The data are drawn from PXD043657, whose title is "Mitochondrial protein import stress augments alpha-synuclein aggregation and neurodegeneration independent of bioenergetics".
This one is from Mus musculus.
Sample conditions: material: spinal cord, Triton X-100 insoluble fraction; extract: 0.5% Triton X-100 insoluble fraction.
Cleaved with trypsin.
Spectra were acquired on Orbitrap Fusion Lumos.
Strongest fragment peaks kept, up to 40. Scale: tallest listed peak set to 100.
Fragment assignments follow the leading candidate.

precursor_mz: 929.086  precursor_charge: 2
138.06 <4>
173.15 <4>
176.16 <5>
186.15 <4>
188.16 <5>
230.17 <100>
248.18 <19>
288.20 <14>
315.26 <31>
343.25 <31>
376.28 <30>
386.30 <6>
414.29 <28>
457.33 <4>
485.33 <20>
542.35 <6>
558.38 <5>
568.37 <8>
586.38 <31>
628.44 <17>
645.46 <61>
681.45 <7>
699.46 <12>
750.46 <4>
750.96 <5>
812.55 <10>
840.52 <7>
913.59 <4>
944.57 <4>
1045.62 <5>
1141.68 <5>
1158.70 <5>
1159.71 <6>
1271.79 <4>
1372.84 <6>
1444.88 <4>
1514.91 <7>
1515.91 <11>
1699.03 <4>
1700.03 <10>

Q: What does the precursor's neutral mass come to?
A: With 1.00728 as the proton mass, (m/z − 1.00728) × 2 = 1856.157 Da.

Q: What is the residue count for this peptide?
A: The peptide has 13 residues.

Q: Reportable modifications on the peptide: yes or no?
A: Reportable modification: yes; a TMT 6/10/11-plex tag on the N-terminus and a TMT 6/10/11-plex tag on K13.

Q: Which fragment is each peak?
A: whole tag (230.17) | a1+ (315.26) | b1+ (343.25) | y1+ (376.28) | a2+ (386.30) | b2+ (414.29) | a3+ (457.33) | b3+ (485.33) | a4+ (558.38) | b4-H2O+ (568.37) | b4+ (586.38) | y3-NH3+ (628.44) | y3+ (645.46) | b5-H2O+ (681.45) | b5+ (699.46) | b6+ (812.55) | y5-NH3+ (840.52) | b7+ (913.59) | y6+ (944.57) | y7+ (1045.62) | y8-NH3+ (1141.68) | y8+ (1158.70) | y8+ 13C (1159.71) | y9+ (1271.79) | y10+ (1372.84) | y12+ (1514.91) | y12+ 13C (1515.91)

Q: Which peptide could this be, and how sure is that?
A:
1. (+229.16)-IAATILTSPDLRK(+229.16) (99%)